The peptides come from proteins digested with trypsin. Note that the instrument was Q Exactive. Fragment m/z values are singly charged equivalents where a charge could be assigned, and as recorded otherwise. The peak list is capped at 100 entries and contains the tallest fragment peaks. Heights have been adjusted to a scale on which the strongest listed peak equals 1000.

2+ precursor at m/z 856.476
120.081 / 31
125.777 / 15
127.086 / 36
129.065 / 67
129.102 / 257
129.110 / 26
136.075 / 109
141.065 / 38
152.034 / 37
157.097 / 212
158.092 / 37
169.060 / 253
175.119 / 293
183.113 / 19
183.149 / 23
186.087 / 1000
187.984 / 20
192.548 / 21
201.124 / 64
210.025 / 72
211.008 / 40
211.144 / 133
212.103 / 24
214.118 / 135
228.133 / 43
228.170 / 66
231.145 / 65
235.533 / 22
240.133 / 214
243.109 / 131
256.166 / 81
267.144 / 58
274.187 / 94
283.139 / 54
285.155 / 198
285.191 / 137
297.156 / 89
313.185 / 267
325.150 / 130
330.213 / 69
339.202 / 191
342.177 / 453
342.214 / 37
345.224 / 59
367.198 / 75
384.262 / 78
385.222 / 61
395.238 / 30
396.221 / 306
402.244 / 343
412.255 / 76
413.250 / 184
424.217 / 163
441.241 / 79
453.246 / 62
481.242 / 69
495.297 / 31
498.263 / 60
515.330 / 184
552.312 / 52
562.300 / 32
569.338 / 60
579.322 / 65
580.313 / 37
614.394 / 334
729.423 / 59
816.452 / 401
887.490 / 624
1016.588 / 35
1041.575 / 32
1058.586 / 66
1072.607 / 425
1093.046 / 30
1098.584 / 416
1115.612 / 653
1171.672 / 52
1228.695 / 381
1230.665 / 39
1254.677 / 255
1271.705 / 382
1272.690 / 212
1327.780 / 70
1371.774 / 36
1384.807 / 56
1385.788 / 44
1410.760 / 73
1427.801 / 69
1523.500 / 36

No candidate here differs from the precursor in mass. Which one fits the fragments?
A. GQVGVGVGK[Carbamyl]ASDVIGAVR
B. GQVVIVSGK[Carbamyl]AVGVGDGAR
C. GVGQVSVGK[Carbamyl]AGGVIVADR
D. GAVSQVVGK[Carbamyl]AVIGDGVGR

A, peptide GQVGVGVGK[Carbamyl]ASDVIGAVR. Matched b and y ions by option: 18 for A, 4 for B, 7 for C and 3 for D.

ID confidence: fairly high
Fragment annotation: y1 at 175.119, y2 at 274.187, y3 at 345.224, y4 at 402.244, y5 at 515.330, y6 at 614.394, y7 at 729.423, y8 at 816.452, y9 at 887.490, y10 at 1058.586, y11 at 1115.612, y13 at 1271.705, y15 at 1427.801, b2 at 186.087, b3 at 285.155, b4 at 342.177, b5 at 441.241, b6 at 498.263, y4-NH3 at 385.222, y10-NH3 at 1041.575, y11-NH3 at 1098.584, y13-NH3 at 1254.677, y15-NH3 at 1410.760, b2-NH3 at 169.060, b3-H2O at 267.144, b4-NH3 at 325.150, b5-NH3 at 424.217, b6-NH3 at 481.242, b7-H2O at 579.322, b7-NH3 at 580.313, a2 at 158.092, a5 at 413.250, internal-GA at 129.065, internal-VG-CO at 129.102, internal-VG at 157.097, internal-GVG at 214.118, internal-QV at 228.133, internal-VGV at 256.166, internal-VGVG at 313.185